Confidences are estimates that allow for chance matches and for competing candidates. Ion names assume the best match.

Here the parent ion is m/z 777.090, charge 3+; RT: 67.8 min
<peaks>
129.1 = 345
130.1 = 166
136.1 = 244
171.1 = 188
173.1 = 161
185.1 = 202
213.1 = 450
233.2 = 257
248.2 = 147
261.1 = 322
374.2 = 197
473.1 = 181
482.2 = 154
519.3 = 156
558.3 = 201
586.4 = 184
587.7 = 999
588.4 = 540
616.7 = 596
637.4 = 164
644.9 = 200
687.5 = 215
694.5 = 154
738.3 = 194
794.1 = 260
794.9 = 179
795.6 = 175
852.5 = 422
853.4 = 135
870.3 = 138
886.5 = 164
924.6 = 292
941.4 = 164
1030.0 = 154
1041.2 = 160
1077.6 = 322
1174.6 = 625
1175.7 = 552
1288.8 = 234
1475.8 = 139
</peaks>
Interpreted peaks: 129.1 is y1-18; 136.1 is imm Y; 171.1 is b2; 248.2 is y2; 482.2 is b5; 519.3 is y5; 587.7 is y11(2+); 616.7 is y17(3+); 644.9 is y12(2+); 687.5 is y19(3+); 694.5 is y13(2+); 738.3 is y14(2+) or y7-17; 852.5 is y8; 853.4 is y8 M+1; 924.6 is y17(2+); 1077.6 is y10; 1174.6 is y11; 1175.7 is y11 M+1; 1288.8 is y12
Top hit: LGVPDPYLSVNPPQPHVSALTK
Confidence in the match: almost certain
Molecular formula: C107H169N27O31 | Calculated mass: 2328.2478 Da | Bond coverage: 10 of 21

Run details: The sample analysed here came from Xenopus laevis. Recorded for this sample: material: egg extract; extract: biotinylated H3.3 N-terminal tail peptide pull-down, streptavidin beads. Proteins were cut into peptides with trypsin. Fragmentation by HCD; spectra measured on Orbitrap Fusion. Fragment m/z values are accurate only to about 0.5.